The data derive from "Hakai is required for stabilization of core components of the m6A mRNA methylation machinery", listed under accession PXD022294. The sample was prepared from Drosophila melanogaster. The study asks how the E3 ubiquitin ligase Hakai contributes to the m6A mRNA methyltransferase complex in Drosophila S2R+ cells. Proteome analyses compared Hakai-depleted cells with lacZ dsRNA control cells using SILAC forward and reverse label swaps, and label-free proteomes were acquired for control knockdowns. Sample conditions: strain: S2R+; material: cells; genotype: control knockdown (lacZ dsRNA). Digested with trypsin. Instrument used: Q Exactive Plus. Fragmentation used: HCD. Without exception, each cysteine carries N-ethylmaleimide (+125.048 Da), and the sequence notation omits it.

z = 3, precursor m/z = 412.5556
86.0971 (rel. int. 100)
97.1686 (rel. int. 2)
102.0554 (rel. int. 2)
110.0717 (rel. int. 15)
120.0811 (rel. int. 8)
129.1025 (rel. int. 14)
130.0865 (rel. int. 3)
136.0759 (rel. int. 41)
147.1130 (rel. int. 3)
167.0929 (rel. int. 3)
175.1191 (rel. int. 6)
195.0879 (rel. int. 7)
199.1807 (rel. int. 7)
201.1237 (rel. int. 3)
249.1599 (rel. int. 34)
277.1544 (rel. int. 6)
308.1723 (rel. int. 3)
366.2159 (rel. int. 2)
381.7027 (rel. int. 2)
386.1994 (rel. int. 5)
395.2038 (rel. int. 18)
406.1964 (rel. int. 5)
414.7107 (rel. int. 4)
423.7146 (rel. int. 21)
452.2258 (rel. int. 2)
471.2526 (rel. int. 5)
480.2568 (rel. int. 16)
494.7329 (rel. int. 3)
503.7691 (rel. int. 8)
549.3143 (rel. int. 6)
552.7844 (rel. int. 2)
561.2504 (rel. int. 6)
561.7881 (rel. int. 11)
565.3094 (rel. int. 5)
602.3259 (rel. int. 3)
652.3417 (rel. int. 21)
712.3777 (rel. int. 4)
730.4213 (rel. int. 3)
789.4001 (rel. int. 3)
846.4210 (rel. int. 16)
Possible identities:
1) IYIGHSLNYR: 99%
Modified residues: none
Error: -0.7 ppm
Intensity explained: 81%
Cleavages seen: 8 of 9
Neutral mass: 1234.645 Da
Residues the ladder does not order: N8-Y9
Ion assignments:
86.0971 (rel. int. 100) (imm. L/I)
97.1686 (rel. int. 2) (none)
102.0554 (rel. int. 2) (none)
110.0717 (rel. int. 15) (imm. H)
120.0811 (rel. int. 8) (none)
129.1025 (rel. int. 14) (none)
130.0865 (rel. int. 3) (none)
136.0759 (rel. int. 41) (imm. Y)
147.1130 (rel. int. 3) (none)
167.0929 (rel. int. 3) (internal GH-CO)
175.1191 (rel. int. 6) (y1)
195.0879 (rel. int. 7) (internal GH)
199.1807 (rel. int. 7) (none)
201.1237 (rel. int. 3) (internal SL)
249.1599 (rel. int. 34) (a2)
277.1544 (rel. int. 6) (b2)
308.1723 (rel. int. 3) (internal IGH)
366.2159 (rel. int. 2) (none)
381.7027 (rel. int. 2) (none)
386.1994 (rel. int. 5) (y6-H2O++)
395.2038 (rel. int. 18) (y6++)
406.1964 (rel. int. 5) (none)
414.7107 (rel. int. 4) (y7-H2O++)
423.7146 (rel. int. 21) (y7++)
452.2258 (rel. int. 2) (y3)
471.2526 (rel. int. 5) (y8-H2O++)
480.2568 (rel. int. 16) (y8++)
494.7329 (rel. int. 3) (none)
503.7691 (rel. int. 8) (none)
549.3143 (rel. int. 6) (none)
552.7844 (rel. int. 2) (y9-H2O++)
561.2504 (rel. int. 6) (none)
561.7881 (rel. int. 11) (y9++)
565.3094 (rel. int. 5) (y4)
602.3259 (rel. int. 3) (none)
652.3417 (rel. int. 21) (y5)
712.3777 (rel. int. 4) (none)
730.4213 (rel. int. 3) (none)
789.4001 (rel. int. 3) (y6)
846.4210 (rel. int. 16) (y7)